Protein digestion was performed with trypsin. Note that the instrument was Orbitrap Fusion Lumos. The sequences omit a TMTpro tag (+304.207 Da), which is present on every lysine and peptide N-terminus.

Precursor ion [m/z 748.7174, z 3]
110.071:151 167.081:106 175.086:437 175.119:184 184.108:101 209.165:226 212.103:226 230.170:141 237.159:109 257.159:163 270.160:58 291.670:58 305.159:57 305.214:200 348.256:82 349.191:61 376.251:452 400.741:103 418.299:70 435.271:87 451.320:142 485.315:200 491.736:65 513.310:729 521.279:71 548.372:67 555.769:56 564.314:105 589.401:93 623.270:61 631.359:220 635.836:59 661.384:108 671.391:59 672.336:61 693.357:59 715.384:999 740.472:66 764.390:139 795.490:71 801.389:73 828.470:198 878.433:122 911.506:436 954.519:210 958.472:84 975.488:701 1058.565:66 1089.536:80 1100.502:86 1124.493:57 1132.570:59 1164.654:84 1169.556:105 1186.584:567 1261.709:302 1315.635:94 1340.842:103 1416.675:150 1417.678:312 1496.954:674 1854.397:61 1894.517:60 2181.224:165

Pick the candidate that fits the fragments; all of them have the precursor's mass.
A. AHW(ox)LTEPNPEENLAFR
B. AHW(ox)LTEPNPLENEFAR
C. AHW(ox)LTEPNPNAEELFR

C; AHW(ox)LTEPNPNAEELFR. Per candidate, the matched b and y ions number 13 for A, 13 for B and 17 for C.

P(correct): 0.90
Interpreted peaks:
* 715.384 = b3
* 513.310 = b2
* 975.488 = y8
* 1186.584 = y10
* 376.251 = b1
* 911.506 = b5-H2O
* 212.103 = internal-PN
* 305.214 = intact tag
* 485.315 = a2
* 828.470 = b4
* 175.119 = y1
* 257.159 = b2^2
* 110.071 = immonium H
* 1416.675 = y12
* 764.390 = y6
* 878.433 = y7
* 1169.556 = y10-NH3
* 564.314 = y4
* 184.108 = internal-PN-CO
* 1315.635 = y11
* 435.271 = y3
* 348.256 = a1
* 1089.536 = y9
* 1058.565 = b6
* 349.191 = b3-H2O^2
* 693.357 = y5
* 305.159 = y2-NH3